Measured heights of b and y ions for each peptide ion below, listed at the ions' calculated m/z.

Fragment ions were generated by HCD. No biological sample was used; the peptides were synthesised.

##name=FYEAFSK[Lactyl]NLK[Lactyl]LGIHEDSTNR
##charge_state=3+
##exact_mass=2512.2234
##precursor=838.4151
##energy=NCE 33
       MZ Intensity     label
=============================
  175.119      28.6        y1
  289.162       4.9        y2
  311.139      68.6        b2
  429.689      12.3      y7^2
  440.182      32.9        b3
  477.242      39.3        y4
  511.219      13.8        b4
  514.741      13.9      y9^2
  571.283      12.2     y10^2
  592.269      21.7        y5
  671.341      23.1     y11^2
  721.311      31.5        y6
  727.884      14.2     y12^2
  784.905      27.0     y13^2
  858.370      65.5        y7
  884.963      26.5     y14^2
  928.479      27.8     y15^2
  971.454      16.6        y8
 1002.013      27.1     y16^2
 1028.476     100.0        y9
 1037.532      21.6     y17^2
 1102.053      11.7     y18^2
 1141.560      80.3       y10
 1341.676      44.8       y11
 1454.760      18.6       y12
 1568.803      14.1       y13
//

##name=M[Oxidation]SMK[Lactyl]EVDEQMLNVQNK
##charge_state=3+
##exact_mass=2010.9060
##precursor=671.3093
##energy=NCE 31
       MZ Intensity     label
=============================
  131.081       1.1      y2^2
  147.113      19.8        y1
  235.075       2.8        b2
  261.156      59.3        y2
  283.619       0.4      b4^2
  348.141      24.6      b5^2
  358.208       4.8      y6^2
  366.115       9.0        b3
  389.214      37.8        y3
  397.675       7.5      b6^2
  423.729       2.8      y7^2
  455.188      12.9      b7^2
  487.758       0.6      y8^2
  488.283      41.4        y4
  519.710      13.4      b8^2
  552.279       4.9      y9^2
  566.231      26.0        b4
  583.739       2.4      b9^2
  602.326      88.5        y5
  649.259       6.6     b10^2
  659.327       1.3     y11^2
  695.274      57.1        b5
  705.801       3.5     b11^2
  715.410     100.0        y6
  794.342      35.9        b6
  812.357      15.6     b13^2
  846.450      60.2        y7
  889.427       1.6     y14^2
  909.369      36.4        b7
  933.408       0.9     b15^2
  974.509      13.2        y8
 1038.412      12.3        b8
 1103.551       2.6        y9
 1166.470       8.6        b9
 1218.578       4.4       y10
 1297.511       5.6       b10
 1317.647       0.4       y11
//

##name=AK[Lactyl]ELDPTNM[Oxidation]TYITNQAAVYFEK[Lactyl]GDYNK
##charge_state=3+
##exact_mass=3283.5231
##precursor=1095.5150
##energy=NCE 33
       MZ Intensity     label
=============================
  147.113      28.1        y1
  261.156      21.7        y2
  272.160      58.4        b2
  401.203     100.0        b3
  424.219      18.2        y3
  514.287      20.4        b4
  539.246       9.5        y4
  595.274      10.1     b10^2
  596.267      33.2        y5
  629.314      29.0        b5
  796.384      26.7        y6
  827.415      10.7        b7
  925.426      27.4        y7
 1072.495      44.6        y8
 1235.558      61.5        y9
 1334.626      27.9       y10
 1405.663      32.0       y11
//

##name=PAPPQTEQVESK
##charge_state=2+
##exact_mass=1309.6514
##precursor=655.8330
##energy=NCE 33
       MZ Intensity     label
=============================
  147.113       9.7        y1
  169.097       8.5        b2
  234.145      22.1        y2
  266.150       0.9        b3
  363.187       3.5        y3
  462.256       1.2        y4
  474.735       0.5      y8^2
  491.261       0.3        b5
  523.262      19.9      y9^2
  571.788     100.0     y10^2
  590.314       1.4        y5
  607.307       1.2     y11^2
  719.357       1.3        y6
  820.405       4.7        y7
  849.410       0.5        b8
  948.463       3.2        y8
  948.479       3.2        b9
 1045.516      18.7        y9
 1077.521       0.4       b10
 1142.569      10.5       y10
 1213.606       1.2       y11
//

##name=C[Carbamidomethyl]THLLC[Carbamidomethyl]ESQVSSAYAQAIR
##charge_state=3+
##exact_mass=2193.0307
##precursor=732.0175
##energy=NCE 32
       MZ Intensity     label
=============================
  175.119      44.4        y1
  200.076       1.6      b3^2
  262.086       3.9        b2
  279.672       0.8      y5^2
  288.203      16.5        y2
  313.160       5.5      b5^2
  359.240      15.1        y3
  361.203       6.3      y6^2
  393.175       9.1      b6^2
  396.722       0.5      y7^2
  399.145      12.6        b3
  457.697      29.3      b7^2
  487.299      17.8        y4
  501.213      21.6      b8^2
  512.229      24.1        b4
  558.336      43.2        y5
  565.242      15.1      b9^2
  597.317       5.4     y11^2
  614.776      12.9     b10^2
  625.313      37.2        b5
  658.292       8.1     b11^2
  705.355       9.1     y13^2
  721.399      61.3        y6
  737.327       2.3     b13^2
  785.343      14.9        b6
  785.370       0.3     y14^2
  792.436      42.5        y7
  841.912       0.8     y15^2
  879.468      50.7        y8
  914.386      34.4        b7
  966.500     100.0        y9
 1001.418      13.6        b8
 1065.569      32.9       y10
 1129.476      20.4        b9
 1193.627       1.2       y11
 1228.545       5.1       b10
 1409.702       0.4       y13
//

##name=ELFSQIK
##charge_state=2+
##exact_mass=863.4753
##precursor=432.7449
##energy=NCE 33
       MZ Intensity     label
=============================
  147.113      22.5        y1
  243.134       7.3        b2
  260.197       1.9        y2
  311.682      13.2      y5^2
  368.224       0.6      y6^2
  388.255       1.1        y3
  390.202       0.6        b3
  475.287      94.5        y4
  622.356     100.0        y5
  735.440       3.6        y6
//